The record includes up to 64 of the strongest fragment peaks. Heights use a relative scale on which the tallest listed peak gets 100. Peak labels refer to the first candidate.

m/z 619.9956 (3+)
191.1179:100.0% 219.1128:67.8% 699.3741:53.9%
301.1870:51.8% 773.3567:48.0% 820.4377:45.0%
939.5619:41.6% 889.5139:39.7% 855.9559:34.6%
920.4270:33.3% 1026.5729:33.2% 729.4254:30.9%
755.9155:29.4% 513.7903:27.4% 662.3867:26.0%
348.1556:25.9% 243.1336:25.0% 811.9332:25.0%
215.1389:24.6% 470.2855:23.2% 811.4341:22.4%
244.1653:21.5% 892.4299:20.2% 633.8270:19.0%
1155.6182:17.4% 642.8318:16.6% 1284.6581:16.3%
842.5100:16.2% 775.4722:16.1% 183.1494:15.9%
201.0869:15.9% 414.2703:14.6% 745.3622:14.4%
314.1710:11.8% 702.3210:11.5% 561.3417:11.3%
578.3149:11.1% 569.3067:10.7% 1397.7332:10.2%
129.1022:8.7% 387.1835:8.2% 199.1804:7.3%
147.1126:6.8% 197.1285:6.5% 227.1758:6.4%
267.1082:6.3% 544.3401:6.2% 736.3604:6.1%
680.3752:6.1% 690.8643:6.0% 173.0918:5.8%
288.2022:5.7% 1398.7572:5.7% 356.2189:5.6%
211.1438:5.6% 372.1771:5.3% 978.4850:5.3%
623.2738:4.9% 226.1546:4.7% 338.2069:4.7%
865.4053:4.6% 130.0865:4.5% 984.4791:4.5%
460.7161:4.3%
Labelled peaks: 129.1022: y1-H2O | 130.0865: y1-NH3 | 147.1126: y1 | 173.0918: internal-AE-CO | 191.1179: a2 | 197.1285: internal-IT-H2O | 199.1804: internal-IL-CO | 201.0869: internal-AE | 215.1389: internal-IT | 219.1128: b2 | 226.1546: y2-H2O | 227.1758: internal-IL | 243.1336: internal-EI | 244.1653: y2 | 267.1082: internal-EH | 301.1870: y3 | 314.1710: internal-AEI | 338.2069: internal-EIL-H2O | 348.1556: b3 | 356.2189: internal-EIL | 372.1771: internal-LEE | 414.2703: y4 | 513.7903: y9++ | 561.3417: y5 | 569.3067: y10-H2O++ | 578.3149: y10++ | 633.8270: y11-H2O++ | 642.8318: y11++ | 662.3867: y6 | 690.8643: y12-NH3++ | 699.3741: y12++ | 755.9155: y13++ | 775.4722: y7 | 811.4341: y14-H2O++ | 811.9332: y14-H2O++ iso1 | 820.4377: y14++ | 855.9559: y15++ | 889.5139: y8 | 1026.5729: y9 | 1155.6182: y10 | 1284.6581: y11 | 1397.7332: y12
Best match: FAEILEEHNITFIGPK, 0.99
Elemental formula: C87H132N20O25
Theoretical neutral mass: 1856.9672 Da
Error: -1.2 ppm
Share of listed intensity explained: 74%
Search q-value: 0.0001

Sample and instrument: Organism: Methylocystis hydrogenophila. The sample: strain: SC2; material: cells. The protease here was trypsin. The mass spectrometer was Q Exactive.